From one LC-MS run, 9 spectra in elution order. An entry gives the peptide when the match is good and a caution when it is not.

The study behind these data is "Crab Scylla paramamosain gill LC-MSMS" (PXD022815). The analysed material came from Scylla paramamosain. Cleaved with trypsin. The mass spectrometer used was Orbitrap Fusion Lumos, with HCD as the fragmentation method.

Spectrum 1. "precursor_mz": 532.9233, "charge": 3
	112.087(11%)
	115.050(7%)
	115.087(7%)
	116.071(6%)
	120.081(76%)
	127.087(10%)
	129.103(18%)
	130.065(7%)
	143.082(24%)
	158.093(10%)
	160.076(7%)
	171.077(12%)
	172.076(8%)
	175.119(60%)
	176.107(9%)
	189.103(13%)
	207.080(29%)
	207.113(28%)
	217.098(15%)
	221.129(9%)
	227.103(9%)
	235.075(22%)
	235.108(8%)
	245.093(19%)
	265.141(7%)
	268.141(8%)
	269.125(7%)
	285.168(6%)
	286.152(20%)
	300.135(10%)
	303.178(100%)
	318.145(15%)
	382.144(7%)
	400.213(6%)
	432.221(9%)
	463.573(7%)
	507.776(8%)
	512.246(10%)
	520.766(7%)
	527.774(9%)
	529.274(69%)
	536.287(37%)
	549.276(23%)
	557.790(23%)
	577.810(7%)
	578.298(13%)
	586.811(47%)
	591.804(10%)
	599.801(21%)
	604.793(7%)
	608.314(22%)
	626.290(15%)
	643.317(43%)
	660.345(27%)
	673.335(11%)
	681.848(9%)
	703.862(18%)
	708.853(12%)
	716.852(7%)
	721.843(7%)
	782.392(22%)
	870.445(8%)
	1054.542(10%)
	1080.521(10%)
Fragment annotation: {"175.119": "y(1)", "303.178": "y(2)", "432.221": "y(3)", "529.274": "y(4)", "265.141": "y(4) 2+", "643.317": "y(5)", "400.213": "y(6) 2+", "507.776": "y(8) 2+", "536.287": "y(9) 2+", "586.811": "y(10) 2+", "660.345": "y(11) 2+", "703.862": "y(12) 2+", "158.093": "y(1)-NH3", "285.168": "y(2)-H2O", "286.152": "y(2)-NH3", "512.246": "y(4)-NH3", "626.290": "y(5)-NH3", "782.392": "y(6)-NH3", "1054.542": "y(9)-NH3", "527.774": "y(9)-NH3 2+", "577.810": "y(10)-H2O 2+", "578.298": "y(10)-NH3 2+", "207.113": "SF-CO internal", "217.098": "SF-H2O internal", "227.103": "PE internal", "235.108": "SF internal", "112.087": "imm. R-NH3", "120.081": "imm. F"}
Possible sequences:
1) [+43.0058]-M[+15.9949]SFTGSKRNPEQR (90%)
Precursor error: +0.4 ppm
Backbone bonds with an ion: 11 of 12

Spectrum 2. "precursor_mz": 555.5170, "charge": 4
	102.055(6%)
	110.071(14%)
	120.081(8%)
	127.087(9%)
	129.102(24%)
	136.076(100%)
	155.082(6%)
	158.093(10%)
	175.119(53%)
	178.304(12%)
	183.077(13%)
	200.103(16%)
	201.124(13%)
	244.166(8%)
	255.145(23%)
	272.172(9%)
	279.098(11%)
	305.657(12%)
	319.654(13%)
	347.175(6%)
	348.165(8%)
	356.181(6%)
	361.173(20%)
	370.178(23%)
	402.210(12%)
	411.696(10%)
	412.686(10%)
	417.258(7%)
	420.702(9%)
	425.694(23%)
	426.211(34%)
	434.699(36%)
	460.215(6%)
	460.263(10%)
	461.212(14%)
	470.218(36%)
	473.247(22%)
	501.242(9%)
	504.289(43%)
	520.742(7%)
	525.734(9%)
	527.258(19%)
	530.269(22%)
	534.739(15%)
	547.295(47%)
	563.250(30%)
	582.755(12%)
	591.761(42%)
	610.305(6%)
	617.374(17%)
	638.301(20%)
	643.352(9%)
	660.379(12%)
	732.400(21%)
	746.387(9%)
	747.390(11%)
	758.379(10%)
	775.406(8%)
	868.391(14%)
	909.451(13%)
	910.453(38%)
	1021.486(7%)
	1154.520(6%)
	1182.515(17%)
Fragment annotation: {"175.119": "y(1)", "460.263": "y(3)", "547.295": "y(4)", "660.379": "y(5)", "775.406": "y(6)", "158.093": "b(3) 2+", "501.242": "b(5)", "638.301": "b(6)", "319.654": "b(6) 2+", "370.178": "b(7) 2+", "868.391": "b(8)", "434.699": "b(8) 2+", "470.218": "b(9) 2+", "534.739": "b(10) 2+", "563.250": "b(11) 2+", "1182.515": "b(12)", "591.761": "b(12) 2+", "530.269": "y(4)-NH3", "643.352": "y(5)-NH3", "758.379": "y(6)-NH3", "361.173": "b(7)-H2O 2+", "425.694": "b(8)-H2O 2+", "461.212": "b(9)-H2O 2+", "525.734": "b(10)-H2O 2+", "582.755": "b(12)-H2O 2+", "473.247": "a(5)", "610.305": "a(6)", "1154.520": "a(12)", "201.124": "IS internal", "279.098": "YD internal", "102.055": "imm. E", "110.071": "imm. H", "136.076": "imm. Y"}
Possible sequences:
1) GTRGEHTEAEGGVYDISNK[+43.0058]R (90%)
Precursor error: +1.2 ppm
Backbone bonds with an ion: 14 of 19

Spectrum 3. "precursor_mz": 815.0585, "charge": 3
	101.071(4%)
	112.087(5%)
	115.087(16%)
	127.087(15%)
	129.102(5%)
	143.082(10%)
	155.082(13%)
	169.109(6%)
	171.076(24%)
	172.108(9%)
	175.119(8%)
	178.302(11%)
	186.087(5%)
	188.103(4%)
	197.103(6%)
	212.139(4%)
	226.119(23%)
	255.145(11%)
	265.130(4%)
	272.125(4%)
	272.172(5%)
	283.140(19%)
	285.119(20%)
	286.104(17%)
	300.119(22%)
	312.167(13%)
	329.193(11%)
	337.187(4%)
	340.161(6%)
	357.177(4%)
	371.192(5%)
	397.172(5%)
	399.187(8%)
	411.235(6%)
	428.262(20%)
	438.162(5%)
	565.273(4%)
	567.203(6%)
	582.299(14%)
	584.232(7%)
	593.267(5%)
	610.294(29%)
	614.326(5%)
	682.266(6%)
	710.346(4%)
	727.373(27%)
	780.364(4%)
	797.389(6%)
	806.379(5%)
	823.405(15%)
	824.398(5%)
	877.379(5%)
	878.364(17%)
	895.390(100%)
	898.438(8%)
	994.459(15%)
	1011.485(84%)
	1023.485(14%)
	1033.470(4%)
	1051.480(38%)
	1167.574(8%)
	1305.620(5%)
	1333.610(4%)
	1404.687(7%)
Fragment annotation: {"175.119": "y(1)", "272.172": "y(2)", "329.193": "y(3)", "428.262": "y(4)", "614.326": "y(6)", "727.373": "y(7)", "898.438": "y(9)", "1011.485": "y(10)", "1167.574": "y(12)", "610.294": "b(6)", "780.364": "b(8)", "895.390": "b(9)", "994.459": "b(10)", "1051.480": "b(11)", "1333.610": "b(14)", "255.145": "y(2)-NH3", "312.167": "y(3)-NH3", "411.235": "y(4)-NH3", "710.346": "y(7)-NH3", "823.405": "y(8)-H2O", "197.103": "b(2)-NH3", "593.267": "b(6)-NH3", "877.379": "b(9)-H2O", "878.364": "b(9)-NH3", "1033.470": "b(11)-H2O", "582.299": "a(6)", "1023.485": "a(11)", "1305.620": "a(14)", "127.087": "GP-CO internal", "143.082": "P[+15.9949]G-CO internal", "155.082": "GP internal", "171.076": "P[+15.9949]G internal", "186.087": "QG internal", "226.119": "PQ internal", "272.125": "GDV internal", "283.140": "GPQ internal", "285.119": "P[+15.9949]GN internal", "286.104": "P[+15.9949]GD internal", "300.119": "P[+15.9949]GE internal", "340.161": "GPQG internal", "397.172": "PP[+15.9949]GE internal", "399.187": "P[+15.9949]GEV internal", "584.232": "P[+15.9949]GNP[+15.9949]GE internal", "101.071": "imm. Q", "112.087": "imm. R-NH3"}
Possible sequences:
1) RGPP[+15.9949]GEP[+15.9949]GDVGPQGVP[+15.9949]GNP[+15.9949]GEVGPR (70%)

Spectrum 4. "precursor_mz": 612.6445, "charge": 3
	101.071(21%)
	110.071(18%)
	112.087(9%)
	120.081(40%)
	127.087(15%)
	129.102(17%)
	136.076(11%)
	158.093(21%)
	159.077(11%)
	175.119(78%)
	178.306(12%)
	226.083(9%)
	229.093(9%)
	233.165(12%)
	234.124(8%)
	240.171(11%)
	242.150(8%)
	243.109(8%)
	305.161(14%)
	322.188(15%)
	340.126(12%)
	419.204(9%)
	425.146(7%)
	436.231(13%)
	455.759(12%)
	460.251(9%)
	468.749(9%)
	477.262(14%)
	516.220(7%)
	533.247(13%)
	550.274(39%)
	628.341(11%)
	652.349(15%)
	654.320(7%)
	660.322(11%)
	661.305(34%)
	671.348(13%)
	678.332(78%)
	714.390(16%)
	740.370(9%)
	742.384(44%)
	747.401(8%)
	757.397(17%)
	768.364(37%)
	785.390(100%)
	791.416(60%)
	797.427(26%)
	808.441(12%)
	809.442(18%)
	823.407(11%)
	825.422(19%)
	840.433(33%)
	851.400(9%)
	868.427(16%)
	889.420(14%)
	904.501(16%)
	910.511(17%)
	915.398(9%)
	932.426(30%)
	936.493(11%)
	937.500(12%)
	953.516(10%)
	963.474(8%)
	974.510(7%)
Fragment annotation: {"175.119": "y(1)", "322.188": "y(2)", "436.231": "y(3)", "550.274": "y(4)", "678.332": "y(5)", "791.416": "y(6)", "904.501": "y(7)", "671.348": "b(5)", "785.390": "b(7)", "932.426": "b(8)", "158.093": "y(1)-NH3", "305.161": "y(2)-NH3", "419.204": "y(3)-NH3", "533.247": "y(4)-NH3", "661.305": "y(5)-NH3", "654.320": "b(5)-NH3", "768.364": "b(7)-NH3", "868.427": "b(8)-CH4SO", "915.398": "b(8)-NH3", "757.397": "a(7)", "229.093": "NN internal", "242.150": "LQ internal", "243.109": "QN internal", "101.071": "imm. Q", "112.087": "imm. R-NH3", "120.081": "imm. F"}
Possible sequences:
1) K[+43.0058]LRDDGGM[+15.9949]ILQNNFR (85%)
Precursor error: +0.5 ppm
Backbone bonds with an ion: 9 of 14

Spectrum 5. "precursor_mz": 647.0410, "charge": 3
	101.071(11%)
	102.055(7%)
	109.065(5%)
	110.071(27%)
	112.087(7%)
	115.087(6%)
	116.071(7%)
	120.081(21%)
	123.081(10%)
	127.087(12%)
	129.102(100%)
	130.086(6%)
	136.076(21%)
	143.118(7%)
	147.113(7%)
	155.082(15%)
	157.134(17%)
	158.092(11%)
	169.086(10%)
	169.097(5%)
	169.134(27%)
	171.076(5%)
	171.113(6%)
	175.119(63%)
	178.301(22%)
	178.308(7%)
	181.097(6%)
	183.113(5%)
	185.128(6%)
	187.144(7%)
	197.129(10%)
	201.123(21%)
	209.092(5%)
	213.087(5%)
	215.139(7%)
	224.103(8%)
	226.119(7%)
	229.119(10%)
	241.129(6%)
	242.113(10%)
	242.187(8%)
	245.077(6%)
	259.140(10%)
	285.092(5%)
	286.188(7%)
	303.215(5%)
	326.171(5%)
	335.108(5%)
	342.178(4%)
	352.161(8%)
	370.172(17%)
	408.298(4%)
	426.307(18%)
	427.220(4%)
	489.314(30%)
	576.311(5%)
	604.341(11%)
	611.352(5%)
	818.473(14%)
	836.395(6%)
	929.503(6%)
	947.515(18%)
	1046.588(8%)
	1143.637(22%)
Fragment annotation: {"175.119": "y(1)", "303.215": "y(2)", "489.314": "y(4)", "604.341": "y(5)", "818.473": "y(7)", "947.515": "y(8)", "1046.588": "y(9)", "1143.637": "y(10)", "185.128": "b(2)", "426.307": "b(4)", "158.092": "y(1)-NH3", "286.188": "y(2)-NH3", "929.503": "y(8)-H2O", "408.298": "b(4)-H2O", "157.134": "a(2)", "224.103": "PGS-H2O internal", "242.113": "PGS internal", "326.171": "PVE internal", "370.172": "PGSQ internal", "427.220": "PVET internal", "101.071": "imm. Q", "102.055": "imm. E", "112.087": "imm. R-NH3"}
Possible sequences:
1) ALKLPGSQPVETLDSVKR isolated at M+1 (99%)
Backbone bonds with an ion: 10 of 17

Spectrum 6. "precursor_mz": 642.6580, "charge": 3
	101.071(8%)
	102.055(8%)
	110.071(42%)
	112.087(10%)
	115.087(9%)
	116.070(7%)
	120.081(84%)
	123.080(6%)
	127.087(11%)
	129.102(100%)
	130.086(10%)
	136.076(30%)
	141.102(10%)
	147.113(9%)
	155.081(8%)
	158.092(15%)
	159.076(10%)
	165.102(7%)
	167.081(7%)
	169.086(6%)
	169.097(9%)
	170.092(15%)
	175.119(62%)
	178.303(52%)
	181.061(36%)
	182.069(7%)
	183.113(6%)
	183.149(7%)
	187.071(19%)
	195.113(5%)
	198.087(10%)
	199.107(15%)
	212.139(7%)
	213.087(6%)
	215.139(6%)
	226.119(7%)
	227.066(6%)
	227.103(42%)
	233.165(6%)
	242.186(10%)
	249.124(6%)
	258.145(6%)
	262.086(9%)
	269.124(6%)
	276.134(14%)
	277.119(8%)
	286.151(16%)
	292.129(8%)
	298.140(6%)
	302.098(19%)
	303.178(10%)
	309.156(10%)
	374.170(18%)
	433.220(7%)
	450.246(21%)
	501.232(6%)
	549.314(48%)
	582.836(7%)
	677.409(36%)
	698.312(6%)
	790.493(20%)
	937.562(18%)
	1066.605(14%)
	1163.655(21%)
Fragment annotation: {"175.119": "y(1)", "303.178": "y(2)", "450.246": "y(3)", "549.314": "y(4)", "677.409": "y(5)", "790.493": "y(6)", "937.562": "y(7)", "1066.605": "y(8)", "1163.655": "y(9)", "262.086": "b(2)", "158.092": "y(1)-NH3", "286.151": "y(2)-NH3", "433.220": "y(3)-NH3", "198.087": "b(2)-CH4SO", "698.312": "b(7)-CH4SO", "298.140": "APE internal", "302.098": "GED internal", "374.170": "PEF internal", "101.071": "imm. Q", "102.055": "imm. E", "112.087": "imm. R-NH3", "120.081": "imm. F"}
Possible sequences:
1) NM[+15.9949]KGEDAPEFLKVFQR isolated at M+1 (99%)
Backbone bonds with an ion: 10 of 15

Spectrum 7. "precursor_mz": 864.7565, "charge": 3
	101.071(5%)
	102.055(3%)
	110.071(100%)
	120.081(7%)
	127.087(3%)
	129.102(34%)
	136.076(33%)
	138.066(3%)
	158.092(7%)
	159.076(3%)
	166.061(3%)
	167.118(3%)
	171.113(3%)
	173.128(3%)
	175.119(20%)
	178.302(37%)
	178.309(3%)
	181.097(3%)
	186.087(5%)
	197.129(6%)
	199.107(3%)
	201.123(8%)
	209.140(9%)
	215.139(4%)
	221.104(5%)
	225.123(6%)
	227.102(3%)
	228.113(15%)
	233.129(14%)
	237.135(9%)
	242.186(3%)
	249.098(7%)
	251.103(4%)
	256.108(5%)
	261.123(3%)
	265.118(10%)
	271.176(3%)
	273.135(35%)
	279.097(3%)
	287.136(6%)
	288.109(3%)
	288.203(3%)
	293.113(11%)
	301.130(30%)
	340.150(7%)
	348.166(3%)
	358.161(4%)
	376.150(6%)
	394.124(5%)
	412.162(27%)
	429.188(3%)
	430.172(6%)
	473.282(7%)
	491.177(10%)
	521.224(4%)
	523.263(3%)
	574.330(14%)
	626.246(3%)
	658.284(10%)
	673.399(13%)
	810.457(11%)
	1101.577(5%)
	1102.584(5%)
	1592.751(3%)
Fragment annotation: {"175.119": "y(1)", "288.203": "y(2)", "473.282": "y(4)", "574.330": "y(5)", "673.399": "y(6)", "810.457": "y(7)", "1101.577": "y(9)", "301.130": "b(2)", "430.172": "b(3)", "658.284": "b(5)", "158.092": "y(1)-NH3", "271.176": "y(2)-NH3", "412.162": "b(3)-H2O", "273.135": "a(2)", "159.076": "TG internal", "171.113": "TP-CO internal", "173.128": "VT-CO internal", "181.097": "TP-H2O internal", "186.087": "GQ internal", "199.107": "TP internal", "201.123": "VT internal", "209.140": "HV-CO internal", "233.129": "PY-CO internal", "237.135": "HV internal", "242.186": "LK internal", "251.103": "YD-CO internal", "261.123": "PY internal", "265.118": "YE-CO internal", "279.097": "YD internal", "287.136": "TGQ internal", "293.113": "YE internal", "340.150": "ELD-H2O internal", "358.161": "ELD internal", "376.150": "PYD internal", "394.124": "YDD internal", "429.188": "YQH internal", "491.177": "PYDD internal", "521.224": "YELD internal", "101.071": "imm. Q", "102.055": "imm. E", "110.071": "imm. H", "136.076": "imm. Y", "1102.584": "y(9) M+1"}
Possible sequences:
1) HYELDLKTPYDDYQHVTGQLR isolated at M+1 (99%)
Backbone bonds with an ion: 10 of 20

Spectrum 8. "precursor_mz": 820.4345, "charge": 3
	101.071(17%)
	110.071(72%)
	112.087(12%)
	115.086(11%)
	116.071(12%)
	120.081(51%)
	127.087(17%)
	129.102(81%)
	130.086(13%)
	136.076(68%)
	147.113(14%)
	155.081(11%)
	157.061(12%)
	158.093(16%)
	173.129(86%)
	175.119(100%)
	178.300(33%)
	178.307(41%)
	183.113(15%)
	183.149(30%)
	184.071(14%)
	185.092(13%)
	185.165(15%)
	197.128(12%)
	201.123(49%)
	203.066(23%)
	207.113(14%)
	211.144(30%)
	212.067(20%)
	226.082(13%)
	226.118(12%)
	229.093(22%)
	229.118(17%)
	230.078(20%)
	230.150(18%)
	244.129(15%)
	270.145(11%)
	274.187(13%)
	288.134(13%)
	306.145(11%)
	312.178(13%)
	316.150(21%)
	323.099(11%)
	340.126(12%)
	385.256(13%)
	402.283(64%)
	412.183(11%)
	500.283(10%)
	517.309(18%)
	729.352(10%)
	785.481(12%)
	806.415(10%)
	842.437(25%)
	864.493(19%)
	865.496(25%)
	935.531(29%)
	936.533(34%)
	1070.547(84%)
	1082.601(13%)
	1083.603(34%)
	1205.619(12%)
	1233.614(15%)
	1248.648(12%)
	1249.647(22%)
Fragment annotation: {"175.119": "y(1)", "312.178": "y(2)", "785.481": "y(6)", "1248.648": "y(10)", "203.066": "b(2)", "316.150": "b(3)", "158.093": "y(1)-NH3", "110.071": "imm. H", "112.087": "imm. R-NH3", "120.081": "imm. F", "136.076": "imm. Y", "1249.647": "y(10) M+1"}
Possible sequences:
1) SDILVNDEPLIGYNEKFVVHR isolated at M+2 (45%)

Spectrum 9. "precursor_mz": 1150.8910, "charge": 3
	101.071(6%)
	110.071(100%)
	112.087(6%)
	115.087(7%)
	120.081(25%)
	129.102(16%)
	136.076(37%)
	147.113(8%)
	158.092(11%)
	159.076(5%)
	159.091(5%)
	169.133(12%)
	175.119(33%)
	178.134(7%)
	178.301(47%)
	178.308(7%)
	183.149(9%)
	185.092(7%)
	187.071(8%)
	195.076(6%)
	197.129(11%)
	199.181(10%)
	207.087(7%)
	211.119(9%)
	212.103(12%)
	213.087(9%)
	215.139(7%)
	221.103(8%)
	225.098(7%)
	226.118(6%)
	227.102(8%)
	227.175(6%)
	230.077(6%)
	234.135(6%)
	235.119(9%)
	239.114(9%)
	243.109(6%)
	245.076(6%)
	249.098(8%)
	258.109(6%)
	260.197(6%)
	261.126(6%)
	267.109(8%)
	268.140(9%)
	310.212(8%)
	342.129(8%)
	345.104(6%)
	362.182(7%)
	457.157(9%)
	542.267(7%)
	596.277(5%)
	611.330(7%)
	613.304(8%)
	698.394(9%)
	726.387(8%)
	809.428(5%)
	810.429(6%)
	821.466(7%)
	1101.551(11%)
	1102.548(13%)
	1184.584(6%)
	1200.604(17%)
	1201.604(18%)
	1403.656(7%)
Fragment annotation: {"175.119": "y(1)", "611.330": "y(5)", "1101.551": "y(10)", "542.267": "b(4)", "613.304": "b(5)", "726.387": "b(6)", "158.092": "y(1)-NH3", "268.140": "b(2)-NH3", "596.277": "b(5)-NH3", "809.428": "b(7)-CH4SO", "1200.604": "b(10)-CH4SO", "101.071": "a(1)", "698.394": "a(6)", "243.109": "AGN internal", "110.071": "imm. H", "112.087": "imm. R-NH3", "120.081": "imm. F", "136.076": "imm. Y", "159.091": "imm. W", "810.429": "b(7)-CH4SO M+1", "1102.548": "y(10) M+1", "1201.604": "b(10)-CH4SO M+1"}
Possible sequences:
1) QRQEALM[+15.9949]LYDVLEHSTDWDTFAGNAAFFR isolated at M+3 (35%)
2) QRQEALM[+15.9949]LYDVLEHSTDWDTFAGN[+0.9840]AAFFR isolated at M+2 (15%)
3) QRQEALMLYDVLEHSTDW[+15.9949]DTFAGNAAFFR isolated at M+3 (5%)